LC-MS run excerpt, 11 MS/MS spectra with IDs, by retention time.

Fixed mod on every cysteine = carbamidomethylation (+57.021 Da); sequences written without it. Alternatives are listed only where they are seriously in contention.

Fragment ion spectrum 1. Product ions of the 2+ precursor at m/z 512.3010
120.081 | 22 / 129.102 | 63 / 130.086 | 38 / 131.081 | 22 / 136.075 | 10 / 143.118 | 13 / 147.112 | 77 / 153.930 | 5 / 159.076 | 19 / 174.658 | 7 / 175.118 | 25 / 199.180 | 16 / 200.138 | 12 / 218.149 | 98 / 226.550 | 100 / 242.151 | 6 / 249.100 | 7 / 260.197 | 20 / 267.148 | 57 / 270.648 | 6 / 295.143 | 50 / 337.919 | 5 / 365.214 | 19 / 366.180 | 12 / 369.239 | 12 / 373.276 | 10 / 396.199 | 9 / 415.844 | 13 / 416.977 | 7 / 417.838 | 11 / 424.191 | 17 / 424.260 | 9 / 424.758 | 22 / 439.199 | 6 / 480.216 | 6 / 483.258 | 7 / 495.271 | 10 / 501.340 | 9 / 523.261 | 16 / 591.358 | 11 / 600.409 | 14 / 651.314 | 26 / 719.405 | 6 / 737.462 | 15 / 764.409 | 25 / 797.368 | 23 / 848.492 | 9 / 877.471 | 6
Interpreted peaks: 147.11 -> y1 +K, 260.20 -> y2 +L, 373.28 -> y3 +L, 501.34 -> y4 +Q, 600.41 -> y5 +V, 737.46 -> y6 +H, 369.24 -> y6++, 159.08 -> b2 +SA, 424.19 -> b4 +QH, 523.26 -> b5 +V, 651.31 -> b6 +Q, 764.41 -> b7 +L, 877.47 -> b8 +L, 129.10 -> y1-H2O, 130.09 -> y1-NH3, 848.49 -> y7-NH3, 424.76 -> y7-NH3++, 131.08 -> a2, 396.20 -> a4
Top hit: SAQHVQLLK [near certain]
Theoretical neutral mass: 1022.5873 Da
Matched intensity: 42%
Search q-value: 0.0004
Order not fixed by the main ion series: S1-A2

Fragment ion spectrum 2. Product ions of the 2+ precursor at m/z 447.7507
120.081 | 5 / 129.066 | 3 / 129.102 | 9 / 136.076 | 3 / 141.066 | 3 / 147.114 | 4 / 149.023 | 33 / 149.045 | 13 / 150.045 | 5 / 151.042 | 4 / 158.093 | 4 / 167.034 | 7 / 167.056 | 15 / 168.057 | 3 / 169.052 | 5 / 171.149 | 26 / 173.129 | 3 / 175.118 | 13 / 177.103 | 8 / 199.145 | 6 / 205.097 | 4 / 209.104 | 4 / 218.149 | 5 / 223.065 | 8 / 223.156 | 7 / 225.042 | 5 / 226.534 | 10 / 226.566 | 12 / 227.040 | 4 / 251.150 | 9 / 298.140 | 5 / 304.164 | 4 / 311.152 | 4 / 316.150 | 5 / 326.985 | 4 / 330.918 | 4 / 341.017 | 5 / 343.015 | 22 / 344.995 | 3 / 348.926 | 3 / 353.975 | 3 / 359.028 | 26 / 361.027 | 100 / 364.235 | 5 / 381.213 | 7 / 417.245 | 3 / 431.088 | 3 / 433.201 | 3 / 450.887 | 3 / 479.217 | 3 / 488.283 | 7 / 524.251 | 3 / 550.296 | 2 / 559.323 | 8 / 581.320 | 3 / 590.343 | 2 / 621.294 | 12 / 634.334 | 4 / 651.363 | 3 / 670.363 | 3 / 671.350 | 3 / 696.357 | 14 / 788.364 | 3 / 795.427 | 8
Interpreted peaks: 147.11 -> y1 +K, 218.15 -> y2 +A, 381.21 -> y3 +Y, 696.36 -> y6 +DSL, 795.43 -> y7 +V, 199.15 -> b2 +VV, 129.10 -> y1-H2O, 171.15 -> a2, 136.08 -> immonium Y
Top hit: VVDSLYAK [very likely]
Theoretical neutral mass: 893.4858 Da
Matched intensity: 15%
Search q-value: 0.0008
Order not fixed by the main ion series: D3-L5

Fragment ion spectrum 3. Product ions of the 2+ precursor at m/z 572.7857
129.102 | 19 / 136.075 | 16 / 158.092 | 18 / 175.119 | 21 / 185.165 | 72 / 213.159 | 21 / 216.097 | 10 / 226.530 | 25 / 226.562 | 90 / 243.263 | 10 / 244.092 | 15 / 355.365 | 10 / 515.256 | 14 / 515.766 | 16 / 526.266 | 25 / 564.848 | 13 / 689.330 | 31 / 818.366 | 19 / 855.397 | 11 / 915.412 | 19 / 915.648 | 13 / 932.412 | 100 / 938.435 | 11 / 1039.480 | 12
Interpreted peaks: 175.12 -> y1 +R, 526.27 -> y4 +STY, 689.33 -> y5 +Y, 818.37 -> y6 +E, 932.41 -> y7 +N, 213.16 -> b2 +VL, 158.09 -> y1-NH3, 185.17 -> a2, 216.10 -> int(NE-CO), 244.09 -> int(NE), 136.08 -> immonium Y
Top hit: VLNEYSTYR [near certain]
Theoretical neutral mass: 1143.5560 Da
Matched intensity: 57%
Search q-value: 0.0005
Order not fixed by the main ion series: V1-L2, S6-Y8

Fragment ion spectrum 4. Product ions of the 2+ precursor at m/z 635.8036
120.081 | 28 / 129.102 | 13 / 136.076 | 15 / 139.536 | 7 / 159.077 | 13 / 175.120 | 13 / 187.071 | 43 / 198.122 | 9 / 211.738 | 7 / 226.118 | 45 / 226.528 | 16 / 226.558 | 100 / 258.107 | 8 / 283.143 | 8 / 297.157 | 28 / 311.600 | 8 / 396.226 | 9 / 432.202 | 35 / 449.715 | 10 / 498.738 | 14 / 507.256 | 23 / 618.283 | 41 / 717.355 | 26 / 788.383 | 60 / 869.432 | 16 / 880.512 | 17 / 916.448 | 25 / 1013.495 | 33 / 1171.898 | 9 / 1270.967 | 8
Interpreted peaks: 175.12 -> y1 +R, 432.20 -> y3 +PC, 618.28 -> y4 +W, 717.36 -> y5 +V, 788.38 -> y6 +A, 916.45 -> y7 +Q, 1013.50 -> y8 +P, 507.26 -> y8++, 187.07 -> b2 +DA, 258.11 -> b3 +A, 498.74 -> y8-NH3++, 159.08 -> a2, 198.12 -> int(PQ-CO), 226.12 -> int(PQ), 297.16 -> int(APQ), 396.23 -> int(PQAV)
Top hit: DAAPQAVWPCR [near certain]
Theoretical neutral mass: 1269.5924 Da
Matched intensity: 62%
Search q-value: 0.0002
Order not fixed by the main ion series: D1-A2, P9-C10

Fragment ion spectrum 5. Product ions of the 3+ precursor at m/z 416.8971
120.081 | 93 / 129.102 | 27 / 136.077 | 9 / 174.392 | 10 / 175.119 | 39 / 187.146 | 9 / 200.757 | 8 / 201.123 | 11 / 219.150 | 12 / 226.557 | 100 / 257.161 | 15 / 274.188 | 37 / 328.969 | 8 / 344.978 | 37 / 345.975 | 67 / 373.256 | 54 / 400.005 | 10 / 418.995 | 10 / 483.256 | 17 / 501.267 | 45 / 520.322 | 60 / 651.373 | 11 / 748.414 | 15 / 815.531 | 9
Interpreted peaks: 175.12 -> y1 +R, 274.19 -> y2 +V, 373.26 -> y3 +V, 520.32 -> y4 +F, 651.37 -> y5 +M, 748.41 -> y6 +P, 501.27 -> b5, 257.16 -> y2-NH3, 483.26 -> b5-H2O, 120.08 -> immonium F
Top hit: DGTKVPMFVVR [near certain]
Theoretical neutral mass: 1247.6696 Da
Matched intensity: 54%
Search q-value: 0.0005
Order not fixed by the main ion series: D1-V5

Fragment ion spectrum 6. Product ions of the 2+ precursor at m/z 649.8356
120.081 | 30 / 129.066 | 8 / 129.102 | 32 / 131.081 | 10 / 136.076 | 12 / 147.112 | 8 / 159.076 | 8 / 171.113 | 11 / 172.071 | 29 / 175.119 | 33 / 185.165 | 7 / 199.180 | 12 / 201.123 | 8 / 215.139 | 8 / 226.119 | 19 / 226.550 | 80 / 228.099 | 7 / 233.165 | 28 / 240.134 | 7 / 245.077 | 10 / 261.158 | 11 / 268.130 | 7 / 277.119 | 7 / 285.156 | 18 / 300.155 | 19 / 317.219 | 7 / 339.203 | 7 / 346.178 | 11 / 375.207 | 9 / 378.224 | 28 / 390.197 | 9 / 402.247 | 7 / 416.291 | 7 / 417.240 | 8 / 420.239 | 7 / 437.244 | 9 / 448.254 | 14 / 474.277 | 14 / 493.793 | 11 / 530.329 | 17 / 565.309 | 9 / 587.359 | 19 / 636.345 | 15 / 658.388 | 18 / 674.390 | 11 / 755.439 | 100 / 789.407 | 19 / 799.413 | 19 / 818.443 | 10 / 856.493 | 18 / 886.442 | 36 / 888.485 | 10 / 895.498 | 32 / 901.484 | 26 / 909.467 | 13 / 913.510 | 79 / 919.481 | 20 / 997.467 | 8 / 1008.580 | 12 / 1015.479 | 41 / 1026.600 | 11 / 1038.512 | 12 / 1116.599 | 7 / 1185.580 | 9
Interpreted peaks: 147.11 -> y1 +K, 317.22 -> y3 +GI, 416.29 -> y4 +V, 909.47 -> y8, 1038.51 -> y9 +E, 1185.58 -> y10 +F, 261.16 -> b2 +IF, 390.20 -> b3 +E, 129.10 -> y1-H2O, 233.17 -> a2, 120.08 -> immonium F, 136.08 -> immonium Y
Top hit: IFESYDQVGIK [very likely]
Theoretical neutral mass: 1297.6554 Da
Matched intensity: 16%
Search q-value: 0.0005
Order not fixed by the main ion series: S4-Q7, G9-I10
Probable second peptide in the scan: KM[Oxidation]VVLSSGTLGTPQILER/3 at m/z 649.03, with 175.12 -> y1, 375.21 -> b3, 474.28 -> b4, 530.33 -> y4, 587.36 -> b5, 658.39 -> y5, 674.39 -> b6, 755.44 -> y6, 818.44 -> b8, 856.49 -> y7, 913.51 -> y8, 1026.60 -> y9

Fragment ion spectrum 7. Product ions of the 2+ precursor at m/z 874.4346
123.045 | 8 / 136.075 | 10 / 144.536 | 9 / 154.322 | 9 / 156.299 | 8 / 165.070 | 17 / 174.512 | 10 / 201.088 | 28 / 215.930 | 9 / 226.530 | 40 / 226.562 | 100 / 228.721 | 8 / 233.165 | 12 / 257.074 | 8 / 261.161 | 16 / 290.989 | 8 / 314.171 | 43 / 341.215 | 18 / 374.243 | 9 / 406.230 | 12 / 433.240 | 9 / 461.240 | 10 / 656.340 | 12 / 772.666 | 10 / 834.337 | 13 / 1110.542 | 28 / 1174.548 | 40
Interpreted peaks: 341.22 -> y3 +PPK, 656.34 -> y6 +PM[Oxidation]A, 1174.55 -> y10, 201.09 -> b2 +AE, 314.17 -> b3 +L, 461.24 -> b4 +F, 1110.54 -> y10-CH4SO, 374.24 -> int(LFL), 136.08 -> immonium Y
Top hit: AELFLPEEYPM[Oxidation]APPK [very likely]
Theoretical neutral mass: 1746.8539 Da
Matched intensity: 39%
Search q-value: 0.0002
Order not fixed by the main ion series: A1-E2, P6-Y9, P10-A12, P13-K15

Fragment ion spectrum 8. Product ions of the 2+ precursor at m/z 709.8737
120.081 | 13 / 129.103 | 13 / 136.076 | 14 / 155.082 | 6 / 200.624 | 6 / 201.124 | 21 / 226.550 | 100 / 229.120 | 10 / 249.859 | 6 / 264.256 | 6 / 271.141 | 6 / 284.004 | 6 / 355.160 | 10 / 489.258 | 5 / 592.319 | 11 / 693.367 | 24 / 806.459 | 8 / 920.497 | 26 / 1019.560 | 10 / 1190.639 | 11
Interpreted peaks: 592.32 -> y6, 693.37 -> y7 +T, 806.46 -> y8 +I, 920.50 -> y9 +N, 1019.56 -> y10 +V, 1190.64 -> y12 +GN, 229.12 -> b2 +DI, 201.12 -> a2, 271.14 -> int(GNV), 120.08 -> immonium F
Top hit: DIGNVNITFGVGGR [very likely]
Theoretical neutral mass: 1417.7314 Da
Matched intensity: 45%
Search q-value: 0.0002
Order not fixed by the main ion series: D1-I2, G3-N4, F9-R14

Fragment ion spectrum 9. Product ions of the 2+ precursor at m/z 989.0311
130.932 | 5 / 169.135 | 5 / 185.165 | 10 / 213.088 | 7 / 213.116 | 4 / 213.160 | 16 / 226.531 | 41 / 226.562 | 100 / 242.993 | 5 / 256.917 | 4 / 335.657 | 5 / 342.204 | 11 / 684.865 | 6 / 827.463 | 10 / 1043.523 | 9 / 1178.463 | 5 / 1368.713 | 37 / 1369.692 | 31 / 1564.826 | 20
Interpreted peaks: 827.46 -> y7, 1368.71 -> y12, 1564.83 -> y14 +PV, 213.16 -> b2 +VI, 342.20 -> b3 +E, 185.17 -> a2
Top hit: VIEAPVPDISEPDDVILR [very likely]
Theoretical neutral mass: 1976.0466 Da
Matched intensity: 32%
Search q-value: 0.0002
Order not fixed by the main ion series: V1-I2, P5-V6, P7-E11, P12-R18

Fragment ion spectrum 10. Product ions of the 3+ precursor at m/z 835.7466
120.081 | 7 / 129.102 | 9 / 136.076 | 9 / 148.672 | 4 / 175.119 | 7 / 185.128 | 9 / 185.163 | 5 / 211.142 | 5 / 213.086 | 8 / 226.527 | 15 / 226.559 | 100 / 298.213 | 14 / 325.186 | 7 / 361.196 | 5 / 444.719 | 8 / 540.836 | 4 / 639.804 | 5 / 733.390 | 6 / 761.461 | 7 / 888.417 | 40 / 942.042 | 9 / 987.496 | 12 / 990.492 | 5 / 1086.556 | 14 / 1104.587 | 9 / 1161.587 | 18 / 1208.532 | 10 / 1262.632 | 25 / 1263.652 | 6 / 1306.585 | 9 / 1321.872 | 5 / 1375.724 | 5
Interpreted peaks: 175.12 -> y1 +R, 361.20 -> y2 +W, 888.42 -> y7, 444.72 -> y7++, 987.50 -> y8 +V, 1086.56 -> y9 +V, 1306.59 -> b12, 120.08 -> immonium F, 136.08 -> immonium Y
Top hit: YFGGHSDLLCGVLVVPTEAEWR [very likely]
Theoretical neutral mass: 2504.2158 Da
Matched intensity: 28%
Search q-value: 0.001
Order not fixed by the main ion series: Y1-V12, P16-E20

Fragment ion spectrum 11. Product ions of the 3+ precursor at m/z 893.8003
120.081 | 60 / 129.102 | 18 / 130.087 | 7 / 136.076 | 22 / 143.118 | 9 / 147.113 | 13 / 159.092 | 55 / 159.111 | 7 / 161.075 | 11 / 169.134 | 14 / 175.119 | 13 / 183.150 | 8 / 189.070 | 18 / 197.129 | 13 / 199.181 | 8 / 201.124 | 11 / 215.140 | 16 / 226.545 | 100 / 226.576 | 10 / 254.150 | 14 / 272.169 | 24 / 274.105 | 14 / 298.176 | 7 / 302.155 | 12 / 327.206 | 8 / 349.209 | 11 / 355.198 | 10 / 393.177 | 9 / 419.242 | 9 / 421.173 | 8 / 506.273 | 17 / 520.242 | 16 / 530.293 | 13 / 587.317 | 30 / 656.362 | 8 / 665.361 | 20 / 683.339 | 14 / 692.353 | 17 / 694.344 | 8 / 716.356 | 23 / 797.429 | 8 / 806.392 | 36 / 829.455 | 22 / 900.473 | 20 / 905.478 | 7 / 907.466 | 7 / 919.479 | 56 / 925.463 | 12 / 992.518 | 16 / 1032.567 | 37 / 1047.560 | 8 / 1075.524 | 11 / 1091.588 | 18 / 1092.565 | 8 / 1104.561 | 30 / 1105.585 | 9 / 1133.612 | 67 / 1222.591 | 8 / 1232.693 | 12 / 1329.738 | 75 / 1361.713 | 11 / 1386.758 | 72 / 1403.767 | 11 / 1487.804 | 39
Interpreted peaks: 147.11 -> y1 +K, 349.21 -> y3 +TT, 905.48 -> y8, 992.52 -> y9 +S, 1091.59 -> y10 +V, 1105.59 -> y21++, 925.46 -> b9, 129.10 -> y1-H2O, 130.09 -> y1-NH3, 907.47 -> b9-H2O, 159.11 -> a2, 120.08 -> immonium F, 159.09 -> immonium W
Top hit: SVWPGDLGISLSTQFVSTNDIITTK [very likely]
Theoretical neutral mass: 2678.3803 Da
Matched intensity: 18%
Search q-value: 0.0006
Order not fixed by the main ion series: S1-P4, G5-I9, S10-F15, T18-I22

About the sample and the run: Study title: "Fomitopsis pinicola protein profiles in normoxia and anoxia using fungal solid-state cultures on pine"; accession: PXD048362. The origin of the sample is Fomitopsis pinicola. Shotgun proteomics compared the brown-rot fungus Fomitopsis pinicola grown in solid-state culture on pine wood under normoxia (air) and anoxia (nitrogen). The aim was to characterise the molecular changes, including wood-degrading enzymes, induced by each atmosphere. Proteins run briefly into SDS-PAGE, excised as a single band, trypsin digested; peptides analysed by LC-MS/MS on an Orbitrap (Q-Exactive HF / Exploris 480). The digesting enzyme was trypsin. Mass spectrometer: Orbitrap Exploris 480.